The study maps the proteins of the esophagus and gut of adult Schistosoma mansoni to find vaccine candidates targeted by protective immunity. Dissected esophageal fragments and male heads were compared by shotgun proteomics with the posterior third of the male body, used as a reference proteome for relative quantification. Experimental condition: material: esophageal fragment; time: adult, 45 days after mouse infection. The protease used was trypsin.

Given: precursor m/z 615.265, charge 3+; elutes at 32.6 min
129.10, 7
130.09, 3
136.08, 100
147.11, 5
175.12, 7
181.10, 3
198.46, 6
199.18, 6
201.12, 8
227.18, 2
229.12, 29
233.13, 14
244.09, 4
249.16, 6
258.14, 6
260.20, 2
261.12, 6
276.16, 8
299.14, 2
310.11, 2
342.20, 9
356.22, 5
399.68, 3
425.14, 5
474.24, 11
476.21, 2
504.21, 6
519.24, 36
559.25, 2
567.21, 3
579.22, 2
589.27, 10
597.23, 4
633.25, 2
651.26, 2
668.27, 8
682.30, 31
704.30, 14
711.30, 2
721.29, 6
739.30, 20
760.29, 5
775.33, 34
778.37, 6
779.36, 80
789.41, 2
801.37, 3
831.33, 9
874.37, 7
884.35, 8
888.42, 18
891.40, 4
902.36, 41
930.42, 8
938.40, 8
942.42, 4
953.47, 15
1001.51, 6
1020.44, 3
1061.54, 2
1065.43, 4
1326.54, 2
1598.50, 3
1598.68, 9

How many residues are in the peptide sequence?
The peptide is 17 residues long.

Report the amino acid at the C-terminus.
K, lysine.

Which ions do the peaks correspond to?
Imm-Y = 136.08 | y7 = 779.36 | b9 = 902.36 | y5 = 519.24 | y6 = 682.30 | b8 = 739.30 | internal YP-CO = 233.13 | b9-H2O = 884.35 | b7 = 668.27 | y2 = 276.16 | y1-H2O = 129.10 | a9 = 874.37 | b8-H2O = 721.29 | y2-H2O = 258.14 | internal YP = 261.12 | internal PYGGE = 504.21 | y1 = 147.11 | internal N(deam)GHD = 425.14 | y8 = 942.42 | internal AN(deam)G = 244.09 | b10 = 1065.43 | y1-NH3 = 130.09 | b6 = 567.21 | internal PYGGEE = 633.25 | a8 = 711.30 | internal N(deam)GH = 310.11

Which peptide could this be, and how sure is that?
AAN(deam)GHDTAYYPYGGEEK (prob. 90%)

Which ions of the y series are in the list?
y1, y2, y5, y6, y7 and y8.

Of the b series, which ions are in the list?
b6, b7, b8, b9 and b10.

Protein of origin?
DUF3421 domain-containing protein (A0A5K4FBP2), residues 49 to 65 (not unique: other genes encoding it, 1).

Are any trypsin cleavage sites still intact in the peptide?
None.